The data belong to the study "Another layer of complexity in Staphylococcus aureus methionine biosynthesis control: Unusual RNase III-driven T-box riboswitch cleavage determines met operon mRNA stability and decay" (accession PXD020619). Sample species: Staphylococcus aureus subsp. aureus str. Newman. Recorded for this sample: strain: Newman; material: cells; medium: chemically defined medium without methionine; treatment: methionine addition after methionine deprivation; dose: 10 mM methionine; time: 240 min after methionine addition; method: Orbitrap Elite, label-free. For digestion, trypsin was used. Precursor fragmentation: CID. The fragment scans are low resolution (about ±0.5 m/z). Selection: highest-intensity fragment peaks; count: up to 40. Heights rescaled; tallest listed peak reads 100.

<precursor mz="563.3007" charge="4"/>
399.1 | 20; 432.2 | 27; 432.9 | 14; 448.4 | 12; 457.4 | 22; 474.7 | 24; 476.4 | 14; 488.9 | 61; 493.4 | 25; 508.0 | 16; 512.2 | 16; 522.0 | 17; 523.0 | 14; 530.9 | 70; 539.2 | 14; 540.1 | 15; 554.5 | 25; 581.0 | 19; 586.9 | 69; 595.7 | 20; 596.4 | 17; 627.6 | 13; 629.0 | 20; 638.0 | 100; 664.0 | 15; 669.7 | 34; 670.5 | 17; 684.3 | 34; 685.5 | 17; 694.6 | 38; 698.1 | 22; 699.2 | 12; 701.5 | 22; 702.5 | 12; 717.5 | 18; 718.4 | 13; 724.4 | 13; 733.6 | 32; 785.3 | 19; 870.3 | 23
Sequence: NKHIPC(cam)LITIFGATGDLSHR
Estimated confidence: 0.99
Modifications: carbamidomethylation on C6; Elemental formula: C99H160N30O28S; Precursor error: -0.1 ppm; Matched intensity: 53%; From protein: Glucose-6-phosphate 1-dehydrogenase (zwf, A0A0H3KGM7); Position in protein: 5-24; Organism: Staphylococcus aureus; Order not fixed by the main ion series: N1-I4, P5-L7, T9-I10, G15-D16, S18-R20
Ions assigned: 399.1 is y3 | 432.2 is b7++ | 488.9 is b8++ | 493.4 is b4 | 512.2 is y4 | 530.9 is y10++ | 595.7 is b10++ | 638.0 is y12++ | 669.7 is b11++ | 684.3 is y6 | 685.5 is y6 iso1 | 694.6 is y13++ | 698.1 is b12++ | 733.6 is b13++ | 785.3 is y7